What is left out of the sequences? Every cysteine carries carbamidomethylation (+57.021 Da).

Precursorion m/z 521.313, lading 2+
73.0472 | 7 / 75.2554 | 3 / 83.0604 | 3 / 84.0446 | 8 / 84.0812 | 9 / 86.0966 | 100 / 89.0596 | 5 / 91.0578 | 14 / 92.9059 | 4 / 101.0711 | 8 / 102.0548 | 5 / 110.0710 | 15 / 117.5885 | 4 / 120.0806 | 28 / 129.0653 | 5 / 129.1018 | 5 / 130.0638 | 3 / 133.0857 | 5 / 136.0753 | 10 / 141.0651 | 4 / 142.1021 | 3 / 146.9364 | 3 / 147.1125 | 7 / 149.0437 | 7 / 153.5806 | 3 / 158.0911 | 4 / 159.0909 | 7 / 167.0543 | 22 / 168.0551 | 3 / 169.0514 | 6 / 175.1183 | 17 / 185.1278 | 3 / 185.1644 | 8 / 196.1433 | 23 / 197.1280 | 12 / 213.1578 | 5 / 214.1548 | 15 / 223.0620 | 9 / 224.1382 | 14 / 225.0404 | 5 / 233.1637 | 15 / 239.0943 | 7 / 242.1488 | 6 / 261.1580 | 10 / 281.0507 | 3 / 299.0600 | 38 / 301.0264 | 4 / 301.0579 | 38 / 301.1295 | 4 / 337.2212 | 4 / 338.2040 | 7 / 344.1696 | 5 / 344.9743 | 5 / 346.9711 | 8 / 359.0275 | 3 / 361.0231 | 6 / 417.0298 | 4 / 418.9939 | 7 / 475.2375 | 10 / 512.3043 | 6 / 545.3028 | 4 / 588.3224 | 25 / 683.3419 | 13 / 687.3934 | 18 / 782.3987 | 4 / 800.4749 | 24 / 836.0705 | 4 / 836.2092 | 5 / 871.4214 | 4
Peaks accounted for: 84.0446 (immonium Q-NH3), 86.0966 (immonium L/I), 101.0711 (a1), 158.0911 (y1-NH3), 159.0909 (immonium W), 175.1183 (y1), 214.1548 (a2), 224.1382 (b2-H2O), 242.1488 (b2), 337.2212 (b3-H2O), 338.2040 (b3-NH3), 344.1696 (y2-NH3), 475.2375 (y3), 512.3043 (p-H2O²⁺), 588.3224 (y4), 687.3934 (y5), 800.4749 (y6)
Call: QLLVLNWR, secure
Elemental formula: C49H80N14O11
Calculated monoisotopic mass: 1040.6131 Da
Matched intensity: 39%
Bonds covered: 5 of 7

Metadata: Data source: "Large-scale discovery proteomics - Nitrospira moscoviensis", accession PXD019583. Sample source (organism): Nitrospira moscoviensis. The sample: run type: fraction series; strain: M-1; genome: NZ_CP011801.1; material: cells; medium: NOB mineral salts medium with nitrite; setting: membrane bioreactor, steady state; extract: soluble protein fraction, high pH reversed-phase fractionated; fraction: high pH fraction 8. Protease used: trypsin. The instrument was Q Exactive.